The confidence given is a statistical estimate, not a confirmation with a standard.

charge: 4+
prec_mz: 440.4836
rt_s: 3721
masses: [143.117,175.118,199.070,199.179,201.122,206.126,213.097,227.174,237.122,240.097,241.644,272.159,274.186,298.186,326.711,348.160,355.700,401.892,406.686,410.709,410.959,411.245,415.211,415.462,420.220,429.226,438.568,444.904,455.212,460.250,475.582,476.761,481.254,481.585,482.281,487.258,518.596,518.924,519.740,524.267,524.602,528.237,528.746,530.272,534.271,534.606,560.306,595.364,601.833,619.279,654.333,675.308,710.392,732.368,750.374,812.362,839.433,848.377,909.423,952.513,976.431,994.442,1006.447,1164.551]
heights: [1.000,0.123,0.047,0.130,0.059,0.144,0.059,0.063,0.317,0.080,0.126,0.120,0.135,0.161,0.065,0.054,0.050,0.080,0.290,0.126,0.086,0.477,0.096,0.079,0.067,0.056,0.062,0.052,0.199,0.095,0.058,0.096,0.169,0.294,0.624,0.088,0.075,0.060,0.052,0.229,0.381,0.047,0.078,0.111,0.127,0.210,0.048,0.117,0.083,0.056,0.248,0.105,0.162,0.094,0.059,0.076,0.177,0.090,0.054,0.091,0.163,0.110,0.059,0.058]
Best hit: (+57.02)-LEQEHLLEDIAHVR
How sure: 0.75
Close rivals: none
Precursor neutral mass: 1757.905 Da
Fragment ions: y1 (175.118), y2 (274.186), y3 (411.245), y3(2+) (206.126), y4 (482.281), y4(2+) (241.644), y5 (595.364), y5(2+) (298.186), y6 (710.392), y6(2+) (355.700), y7 (839.433), y7(2+) (420.220), y8 (952.513), y8(2+) (476.761), y10(2+) (601.833), y12(3+) (487.258), y13(3+) (530.272), b9 (1164.551), a1 (143.117), a2 (272.159), internal LL-CO (199.179), internal LL (227.174)

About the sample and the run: Biological source: Homo sapiens. Digestion: trypsin. Fragment spectra were generated by HCD and measured on Orbitrap Fusion Lumos.